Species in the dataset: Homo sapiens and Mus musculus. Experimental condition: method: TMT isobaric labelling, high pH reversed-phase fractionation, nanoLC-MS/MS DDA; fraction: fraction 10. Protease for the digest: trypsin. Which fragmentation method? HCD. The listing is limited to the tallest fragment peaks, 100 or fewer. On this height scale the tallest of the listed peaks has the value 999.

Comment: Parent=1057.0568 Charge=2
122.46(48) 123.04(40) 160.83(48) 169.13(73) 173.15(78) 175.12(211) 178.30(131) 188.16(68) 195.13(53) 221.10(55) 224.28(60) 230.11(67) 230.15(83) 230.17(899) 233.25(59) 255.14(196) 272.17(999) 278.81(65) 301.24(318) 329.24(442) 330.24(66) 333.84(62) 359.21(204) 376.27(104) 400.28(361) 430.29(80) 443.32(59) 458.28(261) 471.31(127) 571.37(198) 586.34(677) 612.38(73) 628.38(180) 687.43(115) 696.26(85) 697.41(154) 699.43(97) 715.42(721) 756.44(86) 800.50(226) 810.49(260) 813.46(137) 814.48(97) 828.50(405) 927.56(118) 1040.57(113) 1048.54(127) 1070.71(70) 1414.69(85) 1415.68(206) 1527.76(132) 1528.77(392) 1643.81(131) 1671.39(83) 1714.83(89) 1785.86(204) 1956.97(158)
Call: (tmt)-VAADLGGLGTGSGSGSPVEPR [fairly high]
Elemental formula: C86[13C]4H150N25[15N]O32; Theoretical neutral mass: 2112.1014 Da; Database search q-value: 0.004; Observed mass: 2112.099 Da
Assigned peaks:
y1 175.12
cleaved tag 230.17
y2-NH3 255.14
y2 272.17
a1 301.24
b1 329.24
b2 400.28
a3 443.32
b3 471.31
b4 586.34
b5 699.43
b6 756.44
b7 813.46
parent-NH3++ 1048.54
y16 1414.69
y17 1527.76